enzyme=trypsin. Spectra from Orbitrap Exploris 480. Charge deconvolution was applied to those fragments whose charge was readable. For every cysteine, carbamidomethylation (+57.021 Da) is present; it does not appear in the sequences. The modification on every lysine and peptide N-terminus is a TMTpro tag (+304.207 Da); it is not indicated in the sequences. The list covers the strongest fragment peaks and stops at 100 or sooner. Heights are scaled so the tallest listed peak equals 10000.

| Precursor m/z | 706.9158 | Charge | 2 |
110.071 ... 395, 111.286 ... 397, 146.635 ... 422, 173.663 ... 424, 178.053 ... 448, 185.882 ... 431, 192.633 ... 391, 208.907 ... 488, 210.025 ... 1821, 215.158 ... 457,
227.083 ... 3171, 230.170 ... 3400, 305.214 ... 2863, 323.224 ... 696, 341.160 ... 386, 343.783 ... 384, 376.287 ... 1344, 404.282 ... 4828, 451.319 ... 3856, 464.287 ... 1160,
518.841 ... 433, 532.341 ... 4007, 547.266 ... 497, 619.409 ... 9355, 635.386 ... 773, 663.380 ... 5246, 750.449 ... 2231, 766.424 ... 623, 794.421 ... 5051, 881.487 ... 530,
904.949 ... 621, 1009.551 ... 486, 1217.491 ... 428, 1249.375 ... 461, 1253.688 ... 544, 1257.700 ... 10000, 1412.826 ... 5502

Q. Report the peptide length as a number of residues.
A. It has 7 residues.

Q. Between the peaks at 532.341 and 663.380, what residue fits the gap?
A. gap=131.039; residue=methionine (M); residue mass=131.040

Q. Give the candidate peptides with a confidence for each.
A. VQMMPAK
Match confidence: high

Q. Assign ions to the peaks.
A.
- intact tag, 305.21
- a1, 376.29
- b1, 404.28
- y1, 451.32
- b2, 532.34
- y3, 619.41
- a3, 635.39
- b3, 663.38
- y4, 750.45
- a4, 766.42
- b4, 794.42
- y5, 881.49
- y6, 1009.55
- precursor, 1412.83

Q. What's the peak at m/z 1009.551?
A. The signal at m/z 1009.551 corresponds to y6, namely the last 6 residues (QMMPAK), charge 1+.

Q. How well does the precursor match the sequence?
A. The calculated m/z equals 706.9161; accordingly, the error equals -0.4 ppm.